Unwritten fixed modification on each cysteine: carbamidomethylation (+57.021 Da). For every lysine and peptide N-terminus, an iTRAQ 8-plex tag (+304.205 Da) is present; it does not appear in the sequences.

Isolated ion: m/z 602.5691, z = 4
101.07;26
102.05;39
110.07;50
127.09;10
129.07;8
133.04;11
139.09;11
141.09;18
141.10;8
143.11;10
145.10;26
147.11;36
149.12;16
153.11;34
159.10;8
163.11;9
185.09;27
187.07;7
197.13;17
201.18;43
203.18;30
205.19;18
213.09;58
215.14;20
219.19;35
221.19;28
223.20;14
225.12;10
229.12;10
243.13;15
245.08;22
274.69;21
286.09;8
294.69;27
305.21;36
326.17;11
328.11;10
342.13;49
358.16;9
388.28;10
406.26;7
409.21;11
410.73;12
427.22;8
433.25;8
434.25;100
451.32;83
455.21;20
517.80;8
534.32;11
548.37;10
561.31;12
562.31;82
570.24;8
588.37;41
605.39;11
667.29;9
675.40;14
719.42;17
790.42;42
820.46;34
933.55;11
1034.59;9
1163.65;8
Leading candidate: EQLDPDELETITMHK
Estimated probability: 99%
Backbone bonds with an ion: 11 of 14
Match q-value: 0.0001
Residues whose order the peaks leave open: P5-L8
Fragment ions: {"Imm-Q": 101.07, "Imm-E": 102.05, "Imm-H": 110.07, "y2^2": 294.69, "internal LDP": 326.17, "internal DPD": 328.11, "internal PDE": 342.13, "internal DEL": 358.16, "a1": 406.26, "y4^2": 410.73, "b1": 434.25, "y1": 451.32, "internal PDEL": 455.21, "y6^2": 517.80, "a2": 534.32, "b2": 562.31, "y2": 588.37, "b3": 675.40, "y3": 719.42, "b4": 790.42, "y4": 820.46, "y5": 933.55, "y6": 1034.59, "y7": 1163.65}

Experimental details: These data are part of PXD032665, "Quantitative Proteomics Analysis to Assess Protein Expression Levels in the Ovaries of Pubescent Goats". The sample was sourced from Capra hircus. Experimental condition: strain: Anhui white goat; material: ovary; itraq mix: prepubertal and pubertal ovaries. Proteolysis: trypsin. Instrument for these spectra: Q Exactive HF.